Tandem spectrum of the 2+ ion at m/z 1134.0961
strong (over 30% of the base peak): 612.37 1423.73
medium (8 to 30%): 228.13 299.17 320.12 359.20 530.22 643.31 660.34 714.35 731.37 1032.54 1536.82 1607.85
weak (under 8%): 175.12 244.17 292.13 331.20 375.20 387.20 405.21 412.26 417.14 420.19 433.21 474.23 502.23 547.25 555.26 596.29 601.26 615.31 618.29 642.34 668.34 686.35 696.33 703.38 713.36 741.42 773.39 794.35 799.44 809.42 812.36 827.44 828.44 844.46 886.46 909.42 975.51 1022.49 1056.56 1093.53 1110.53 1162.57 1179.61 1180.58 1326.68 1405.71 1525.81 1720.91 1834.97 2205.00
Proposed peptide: N[Deamidated]GFINLALPFFGFSEPIASPK [leaning]
Peak labels: int. IN 228.13; y(2) 244.17; a(3) 292.13; int. NLA 299.17; b(3) 320.12; y(3) 331.20; int. FIN 375.20; a(4) 405.21; int. INLA 412.26; b(4) 433.21; b(5)-NH3 530.22; b(5) 547.25; int. PFFGF 596.29; y(6) 612.37; b(6)-NH3 643.31; b(6) 660.34; a(7) 703.38; b(7)-H2O 713.36; b(7)-NH3 714.35; b(7) 731.37; y(7) 741.42; b(8)-NH3 827.44; y(8) 828.44; b(8) 844.46; y(9) 975.51; y(10) 1032.54; y(11) 1179.61; y(12) 1326.68; y(13)-H2O 1405.71; y(13) 1423.73; y(14) 1536.82; y(15) 1607.85; y(17) 1834.97

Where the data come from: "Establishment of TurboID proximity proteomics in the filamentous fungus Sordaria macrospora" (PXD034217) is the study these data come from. The sample material stems from Sordaria macrospora. The sample: material: mycelium; medium: Sordaria Westergaard's medium with 50 nM biotin and 40 mg/L arginine; time: 4 days growth; treatment: biotin boost 10 µM, 30 min; extract: biotin affinity purification (Strep-Tactin). Digested with trypsin. Run on Q Exactive HF. Note that fragments of known charge are reported as if singly charged.